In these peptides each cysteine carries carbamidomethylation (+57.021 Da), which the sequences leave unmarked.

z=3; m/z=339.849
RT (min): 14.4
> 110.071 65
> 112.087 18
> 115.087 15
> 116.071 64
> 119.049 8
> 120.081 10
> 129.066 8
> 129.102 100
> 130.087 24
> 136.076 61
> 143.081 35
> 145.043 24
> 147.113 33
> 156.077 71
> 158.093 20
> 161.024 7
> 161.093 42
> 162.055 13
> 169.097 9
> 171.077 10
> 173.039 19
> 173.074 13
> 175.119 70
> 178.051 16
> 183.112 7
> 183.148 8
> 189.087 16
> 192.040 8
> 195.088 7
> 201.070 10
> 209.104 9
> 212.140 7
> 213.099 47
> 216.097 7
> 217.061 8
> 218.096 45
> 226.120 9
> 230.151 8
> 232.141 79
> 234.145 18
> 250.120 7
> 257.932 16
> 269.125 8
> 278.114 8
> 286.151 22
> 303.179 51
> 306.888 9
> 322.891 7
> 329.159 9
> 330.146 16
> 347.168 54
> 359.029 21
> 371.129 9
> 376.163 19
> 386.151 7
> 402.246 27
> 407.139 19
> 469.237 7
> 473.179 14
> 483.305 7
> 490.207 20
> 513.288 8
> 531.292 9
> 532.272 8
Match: TKQEEVQR (95%)
Modifications: none
Monoisotopic mass: 1016.5251 Da
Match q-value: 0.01
Measured neutral mass: 1016.525 Da
Stretches of unproven order: T1-K2, Q3-E4
Annotation: y1 175.119, y2 303.179, y3 402.246, y2-NH3 286.151, y1-NH3 158.093, immonium R-NH3 112.087, y4 531.292, y4-H2O 513.288, b2 230.151, b4-H2O 469.237, b2-H2O 212.140

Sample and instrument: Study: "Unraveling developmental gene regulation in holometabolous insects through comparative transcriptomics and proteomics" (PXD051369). The biological source of the sample is Bombyx mori. Sample details: material: whole animal; time: egg, freshly laid (white); stage: egg. The protein sample was treated with trypsin for digestion. Mass spectrometer: Orbitrap Exploris 480. Fragmentation method: HCD.